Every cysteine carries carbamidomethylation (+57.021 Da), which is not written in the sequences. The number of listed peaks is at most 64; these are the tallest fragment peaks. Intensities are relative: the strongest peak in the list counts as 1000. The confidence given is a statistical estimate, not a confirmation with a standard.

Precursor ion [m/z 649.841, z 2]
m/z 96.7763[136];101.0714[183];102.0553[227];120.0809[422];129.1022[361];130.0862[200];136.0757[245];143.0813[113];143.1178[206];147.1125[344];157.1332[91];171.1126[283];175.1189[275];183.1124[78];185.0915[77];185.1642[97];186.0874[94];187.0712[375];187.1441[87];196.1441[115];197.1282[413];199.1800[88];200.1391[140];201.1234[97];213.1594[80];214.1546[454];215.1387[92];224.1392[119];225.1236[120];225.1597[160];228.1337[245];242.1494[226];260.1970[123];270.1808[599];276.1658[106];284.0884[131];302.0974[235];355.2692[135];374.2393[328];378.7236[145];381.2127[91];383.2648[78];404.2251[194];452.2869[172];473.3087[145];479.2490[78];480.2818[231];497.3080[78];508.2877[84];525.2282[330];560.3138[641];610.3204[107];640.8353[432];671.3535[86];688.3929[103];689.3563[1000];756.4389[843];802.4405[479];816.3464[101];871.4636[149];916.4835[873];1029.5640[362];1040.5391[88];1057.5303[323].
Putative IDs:
#1 QLGEDPWVNIK: high
Modifications: none; Monoisotopic mass: 1297.6667 Da; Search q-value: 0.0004; Observed mass: 1297.667 Da
Fragment assignments:
756.4389  y6
214.1546  a2
640.8353  p-H2O^2
129.1022  y1-H2O
147.1125  y1
525.2282  b5-H2O
374.2393  y3
1057.5303  y9
302.0974  GED internal
102.0553  Imm-E
242.1494  b2
130.0862  y1-NH3
101.0714  a1
871.4636  y7
378.7236  y6^2
473.3087  y4
284.0884  GED-H2O internal
260.1970  y2
225.1236  b2-NH3
224.1392  b2-H2O

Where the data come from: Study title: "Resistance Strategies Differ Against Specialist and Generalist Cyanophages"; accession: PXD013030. Recorded for this sample: organism: Synechococcus; treatment: cyanophage infection. The digest was prepared with trypsin. MS/MS on Q Exactive, fragmentation by HCD.